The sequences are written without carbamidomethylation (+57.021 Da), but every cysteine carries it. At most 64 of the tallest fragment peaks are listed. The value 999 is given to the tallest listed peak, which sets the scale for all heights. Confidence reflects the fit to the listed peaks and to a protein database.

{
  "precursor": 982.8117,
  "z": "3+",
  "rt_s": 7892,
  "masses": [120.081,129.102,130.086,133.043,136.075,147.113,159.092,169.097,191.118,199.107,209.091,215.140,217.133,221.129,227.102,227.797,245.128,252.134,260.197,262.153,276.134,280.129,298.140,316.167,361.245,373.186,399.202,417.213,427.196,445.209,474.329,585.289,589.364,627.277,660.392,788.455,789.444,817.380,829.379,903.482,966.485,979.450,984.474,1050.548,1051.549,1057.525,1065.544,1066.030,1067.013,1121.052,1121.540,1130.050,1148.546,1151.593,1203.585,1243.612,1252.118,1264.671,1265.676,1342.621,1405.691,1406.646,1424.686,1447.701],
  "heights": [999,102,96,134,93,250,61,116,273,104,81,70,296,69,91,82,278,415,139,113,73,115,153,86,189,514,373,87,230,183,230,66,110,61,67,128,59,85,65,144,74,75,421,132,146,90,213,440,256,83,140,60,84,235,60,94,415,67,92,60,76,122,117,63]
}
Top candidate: EPAFPFQPGSITEVCITFDQADLTIK with a sodium ion in place of a proton (+21.982 Da) (unlocalised) (very likely)
Source protein: Galectin-1 (Lgals1, P16045)
Protein positions: 75-100
Protein's organism: Mus musculus
Observed mass: 2945.413 Da
Identified fragments: imm(F) 120.081; y1-H2O 129.102; y1-NH3 130.086; imm(C(cam)) 133.043; y1 147.113; int. PA 169.097; a2 199.107; b2-H2O 209.091; int. IT 215.140; int. FP-CO 217.133; b2 227.102; int. FP 245.128; y2 260.197; int. FQ 276.134; b3-H2O 280.129; b3 298.140; int. PAF 316.167; y3 361.245; int. PFQ 373.186; a4 417.213; b4-H2O 427.196; b4 445.209; y4 474.329; y6 660.392; y7 788.455; b7 817.380; y8 903.482; y9 1050.548; y9 13C 1051.549; y20-NH3(2+) 1121.052; y10 1151.593; y11 1264.671; y11 13C 1265.676

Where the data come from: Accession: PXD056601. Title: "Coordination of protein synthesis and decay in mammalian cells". Sample species: Mus musculus. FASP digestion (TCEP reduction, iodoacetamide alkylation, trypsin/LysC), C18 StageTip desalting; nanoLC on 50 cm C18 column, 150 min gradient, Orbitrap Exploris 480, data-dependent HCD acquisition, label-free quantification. Digested with trypsin. How were the spectra acquired? On Orbitrap Exploris 480, using HCD.